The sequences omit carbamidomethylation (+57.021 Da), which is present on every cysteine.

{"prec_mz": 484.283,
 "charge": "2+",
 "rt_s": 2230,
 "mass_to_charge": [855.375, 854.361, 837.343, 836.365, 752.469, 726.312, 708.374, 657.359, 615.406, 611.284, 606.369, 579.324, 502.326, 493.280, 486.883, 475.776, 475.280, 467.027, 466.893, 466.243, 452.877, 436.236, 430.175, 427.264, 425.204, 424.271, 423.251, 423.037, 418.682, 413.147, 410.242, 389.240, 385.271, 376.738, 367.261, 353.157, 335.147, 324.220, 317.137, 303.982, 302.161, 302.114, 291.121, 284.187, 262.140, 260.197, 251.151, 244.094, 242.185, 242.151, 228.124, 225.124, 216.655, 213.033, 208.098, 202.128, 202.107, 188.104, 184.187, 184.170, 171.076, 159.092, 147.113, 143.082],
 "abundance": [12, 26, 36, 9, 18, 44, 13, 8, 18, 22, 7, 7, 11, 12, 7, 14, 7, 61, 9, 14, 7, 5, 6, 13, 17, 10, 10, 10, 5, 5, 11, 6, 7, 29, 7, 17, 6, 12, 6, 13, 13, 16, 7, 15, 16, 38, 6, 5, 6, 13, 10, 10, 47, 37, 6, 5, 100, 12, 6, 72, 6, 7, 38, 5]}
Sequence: NTHLLELK
Certainty: 0.99
Runners-up: none close
PTMs: none
Bond coverage: 7 of 7
Source protein: 2-oxoglutarate dehydrogenase complex component E1 (ogdha, A0A8M2BJT5)
Protein's organism: Danio rerio
Measured neutral mass: 966.551 Da
Matched peaks:
- y1+, 147.113
- a2+, 188.104
- y2-H2O+, 242.185
- y2+, 260.197
- b3-H2O+, 335.147
- b3+, 353.157
- y6++, 376.738
- y3+, 389.240
- y7++, 427.264
- b4+, 466.243
- precursor-H2O++, 475.280
- precursor-NH3++, 475.776
- int. HLLE, 493.280
- y4+, 502.326
- b5+, 579.324
- y5+, 615.406
- b6+, 708.374
- y6+, 752.469

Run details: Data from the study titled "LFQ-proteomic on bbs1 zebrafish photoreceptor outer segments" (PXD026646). Organism: Danio rerio. Experimental condition: material: photoreceptor outer segments (retina); genotype: wild type sibling; time: adult, 5 months; extract: sucrose gradient enriched outer segments. For digestion, trypsin was used. Precursors were fragmented using HCD; instrument: Q Exactive HF.